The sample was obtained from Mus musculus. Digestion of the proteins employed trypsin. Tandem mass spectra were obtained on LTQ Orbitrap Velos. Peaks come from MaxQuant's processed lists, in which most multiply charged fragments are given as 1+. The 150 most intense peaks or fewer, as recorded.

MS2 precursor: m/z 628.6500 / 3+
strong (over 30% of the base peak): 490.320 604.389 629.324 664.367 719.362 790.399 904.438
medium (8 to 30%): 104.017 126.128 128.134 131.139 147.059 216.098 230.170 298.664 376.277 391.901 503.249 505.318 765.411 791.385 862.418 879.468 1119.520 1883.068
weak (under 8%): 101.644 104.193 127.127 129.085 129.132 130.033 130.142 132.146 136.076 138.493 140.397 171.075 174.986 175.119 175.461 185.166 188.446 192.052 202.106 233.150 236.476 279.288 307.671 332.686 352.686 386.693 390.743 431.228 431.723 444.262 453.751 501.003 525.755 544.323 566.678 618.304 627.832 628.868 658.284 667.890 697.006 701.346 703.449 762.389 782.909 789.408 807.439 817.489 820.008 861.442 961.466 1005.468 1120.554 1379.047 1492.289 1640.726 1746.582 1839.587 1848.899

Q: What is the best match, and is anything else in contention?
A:
#1 [+229.1629]-VDC[+71.0371]TANTNTC[+71.0371]NK[+229.1629] 99%

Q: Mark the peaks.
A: 126.128 tag reporter; 127.127 tag reporter; 128.134 tag reporter; 129.132 tag reporter; 130.142 tag reporter; 131.139 tag reporter; 216.098 int. NT; 230.170 tag ion; 332.686 y3 2+; 376.277 y1; 431.228 y5-H2O 2+; 431.723 y5-NH3 2+; 444.262 b2; 490.320 y2; 618.304 b3; 664.367 y3; 701.346 b4-H2O; 719.362 b4; 765.411 y4; 790.399 b5; 861.442 y5-H2O; 862.418 y5-NH3; 879.468 y5; 904.438 b6; 1005.468 b7; 1119.520 b8

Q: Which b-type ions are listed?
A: b2, b3, b4, b5, b6, b7 and b8.

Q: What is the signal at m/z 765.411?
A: m/z 765.411 = y4; the last 4 residues (TCNK), charge 1+.

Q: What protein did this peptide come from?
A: Protein disulfide-isomerase A3 (Pdia3, P27773), residues 83 to 94.

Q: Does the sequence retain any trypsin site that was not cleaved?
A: Zero.